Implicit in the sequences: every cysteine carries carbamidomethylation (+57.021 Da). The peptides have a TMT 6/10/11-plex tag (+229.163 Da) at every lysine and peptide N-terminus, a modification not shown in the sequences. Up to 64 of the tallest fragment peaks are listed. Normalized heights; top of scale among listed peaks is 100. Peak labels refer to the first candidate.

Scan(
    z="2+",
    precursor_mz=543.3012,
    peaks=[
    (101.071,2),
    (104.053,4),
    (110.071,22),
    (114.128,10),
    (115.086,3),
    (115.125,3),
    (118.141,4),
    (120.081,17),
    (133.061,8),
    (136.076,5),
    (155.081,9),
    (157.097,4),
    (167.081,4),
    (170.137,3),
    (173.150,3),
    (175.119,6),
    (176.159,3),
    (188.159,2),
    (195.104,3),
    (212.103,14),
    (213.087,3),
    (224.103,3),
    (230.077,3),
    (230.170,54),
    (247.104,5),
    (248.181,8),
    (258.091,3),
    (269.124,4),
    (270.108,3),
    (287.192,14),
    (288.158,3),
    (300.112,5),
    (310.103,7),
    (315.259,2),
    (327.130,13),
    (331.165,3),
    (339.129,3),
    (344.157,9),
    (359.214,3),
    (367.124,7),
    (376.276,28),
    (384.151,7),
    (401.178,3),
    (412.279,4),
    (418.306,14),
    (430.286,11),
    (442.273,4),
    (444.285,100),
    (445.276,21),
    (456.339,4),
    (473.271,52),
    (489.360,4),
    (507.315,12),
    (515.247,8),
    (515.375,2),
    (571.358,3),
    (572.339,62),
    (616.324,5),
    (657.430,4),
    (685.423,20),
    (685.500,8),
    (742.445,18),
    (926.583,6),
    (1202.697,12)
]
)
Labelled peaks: 133.061 -> y1, 247.104 -> y2, 344.157 -> y3, 401.178 -> y4, 287.192 -> b1, 473.271 -> b2, 572.339 -> b3, 685.423 -> b4, 742.445 -> b5, 230.077 -> y2-NH3, 327.130 -> y3-NH3, 384.151 -> y4-NH3, 445.276 -> a2, 657.430 -> a4, 269.124 -> internal-GPN, 230.170 -> intact tag
Possible identities:
#1 GWVLGPNN [firm]
Modified residues: only the fixed ones
Calculated mass: 1084.5868 Da
Precursor error: +0.9 ppm
Protein: 26S proteasome non-ATPase regulatory subunit 8 (PSMD8, P48556)
Location: 307-314
Observed mass: 1084.588 Da
Specificity: one end was not made by the enzyme
Order not fixed by the main ion series: none

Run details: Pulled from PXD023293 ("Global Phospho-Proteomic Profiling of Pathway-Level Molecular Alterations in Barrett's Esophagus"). Organism: Homo sapiens. The sample: material: esophageal biopsy; multiplexed: Barrett's esophagus, paired adjacent normal and non-Barrett's control biopsies. For digestion, trypsin was used. The instrument used was Q Exactive HF-X. The software merged each recognised isotope cluster into one peak at charge 1.